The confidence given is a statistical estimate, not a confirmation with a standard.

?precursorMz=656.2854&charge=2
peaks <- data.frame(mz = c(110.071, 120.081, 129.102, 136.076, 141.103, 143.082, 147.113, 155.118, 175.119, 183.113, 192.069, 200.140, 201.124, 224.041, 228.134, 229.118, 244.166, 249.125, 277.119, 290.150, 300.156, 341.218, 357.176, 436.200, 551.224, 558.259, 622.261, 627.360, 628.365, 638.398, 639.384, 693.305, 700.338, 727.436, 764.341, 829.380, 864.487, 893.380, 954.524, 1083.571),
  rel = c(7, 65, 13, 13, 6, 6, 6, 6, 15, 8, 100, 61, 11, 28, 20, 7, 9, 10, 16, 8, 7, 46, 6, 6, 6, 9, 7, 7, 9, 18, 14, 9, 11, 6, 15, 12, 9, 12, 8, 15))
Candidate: AAFEEAAADM[+15.9949]GGR - 99%
Modifications: oxidation on M10
Monoisotopic mass: 1310.5561 Da
Matched intensity: 27%
Bond coverage: 9 of 12
Species: Bacillus subtilis
Order not fixed by the main ion series: M10-G12
Assignments:
120.08  F immonium
175.12  y1
764.34  y8
893.38  y9
829.38  y9-CH4SO
700.34  y8-CH4SO
693.31  y7
290.15  b3
622.26  y6
143.08  b2
436.20  y4
551.22  y5

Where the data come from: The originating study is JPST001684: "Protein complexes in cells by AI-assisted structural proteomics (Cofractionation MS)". Source species: Bacillus subtilis subsp. subtilis str. 168. Recorded for this sample: strain: 168. For digestion, trypsin was used. What were the spectra measured on? Q Exactive.